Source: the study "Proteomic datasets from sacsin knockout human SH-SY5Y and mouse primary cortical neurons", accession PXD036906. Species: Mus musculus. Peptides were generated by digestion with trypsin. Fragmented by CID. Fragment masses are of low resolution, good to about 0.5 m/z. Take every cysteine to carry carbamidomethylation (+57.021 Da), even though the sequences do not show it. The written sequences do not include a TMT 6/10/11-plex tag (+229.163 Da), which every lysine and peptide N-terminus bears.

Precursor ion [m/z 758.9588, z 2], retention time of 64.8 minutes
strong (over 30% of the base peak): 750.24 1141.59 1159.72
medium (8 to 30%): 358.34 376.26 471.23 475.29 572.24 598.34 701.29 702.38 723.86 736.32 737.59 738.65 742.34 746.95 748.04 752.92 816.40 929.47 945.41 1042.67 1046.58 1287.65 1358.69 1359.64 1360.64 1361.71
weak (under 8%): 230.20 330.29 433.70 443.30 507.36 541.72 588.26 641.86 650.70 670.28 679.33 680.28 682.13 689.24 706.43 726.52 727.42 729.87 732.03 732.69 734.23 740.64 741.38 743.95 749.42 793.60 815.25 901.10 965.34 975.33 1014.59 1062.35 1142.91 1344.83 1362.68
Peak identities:
ion	m/z
y1 +K	376.26
y2 +V	475.29
y3 +I	588.26
y5 +NN	816.40
y6 +E	945.41
y7 +T	1046.58
y8 +L	1159.72
b2 +QL	471.23
b3 +T	572.24
b4 +E	701.29
b5 +N	815.25
b6 +N	929.47
b7 +I	1042.67
b8 +V	1141.59
a1	330.29
a2	443.30
a7	1014.59
b1 or y1-H2O	358.34
p-H2O++	750.24
Peptide call: QLTENNIVK
How sure: 99%
Modifications: only the fixed ones
Formula: C61[13C]8H119N15[15N]2O20
Intensity explained: 55%
Cleavages seen: 8 of 8
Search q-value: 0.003
Protein match: Prefoldin subunit 6 (Pfdn6, Q03958)
Residues: 36-44
Taxon: Mus musculus
Observed mass: 1515.903 Da
Stretches of unproven order: none